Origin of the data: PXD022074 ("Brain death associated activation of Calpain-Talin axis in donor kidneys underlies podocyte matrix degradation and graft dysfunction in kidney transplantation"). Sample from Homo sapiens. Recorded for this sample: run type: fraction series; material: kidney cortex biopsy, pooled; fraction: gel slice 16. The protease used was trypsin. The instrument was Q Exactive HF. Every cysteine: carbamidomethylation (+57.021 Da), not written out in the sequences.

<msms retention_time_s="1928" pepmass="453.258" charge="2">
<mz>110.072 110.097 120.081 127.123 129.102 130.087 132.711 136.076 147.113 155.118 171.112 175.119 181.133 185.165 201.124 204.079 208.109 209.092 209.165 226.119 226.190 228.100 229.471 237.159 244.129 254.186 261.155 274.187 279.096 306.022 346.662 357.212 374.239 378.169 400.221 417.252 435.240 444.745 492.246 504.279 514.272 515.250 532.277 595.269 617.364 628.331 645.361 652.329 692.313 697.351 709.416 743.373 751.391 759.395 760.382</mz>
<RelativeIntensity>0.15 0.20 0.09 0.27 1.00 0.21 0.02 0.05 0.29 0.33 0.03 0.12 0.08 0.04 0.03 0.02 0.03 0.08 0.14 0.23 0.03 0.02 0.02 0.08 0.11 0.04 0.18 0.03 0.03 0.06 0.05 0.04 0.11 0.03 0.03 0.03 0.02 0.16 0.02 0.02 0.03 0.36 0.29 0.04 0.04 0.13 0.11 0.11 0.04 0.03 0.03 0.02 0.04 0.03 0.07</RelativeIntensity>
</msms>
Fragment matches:
- y1 +K, 147.113
- y2 +N, 261.155
- y3 +L, 374.239
- y5 +YD, 652.329
- y6 +V, 751.391
- b1 +[Delta:H(2)C(2)]-K, 155.118
- b2 +V, 254.186
- b3 +Y, 417.252
- b4 +D, 532.277
- b5 +L, 645.361
- y1-18, 129.102
- y1-17, 130.087
- y2-17, 244.129
- y3-17, 357.212
- b2-17, 237.159
- b3-17, 400.221
- b4-17, 515.250
- b5-17, 628.331
- a1, 127.123
- a2, 226.190
- a4, 504.279
- a5, 617.364
- p-17^2, 444.745
- int YD, 279.096
- int VYD, 378.169
- Imm-Y, 136.076
Peptide call: [Delta:H(2)C(2)]-KVYDLNK, probability 0.90
Modified residues: an acetaldehyde adduct on the N-terminus; Intensity explained: 70%; Organism: Homo sapiens; Precursor neutral mass: 904.501 Da; Residues the ladder does not order: none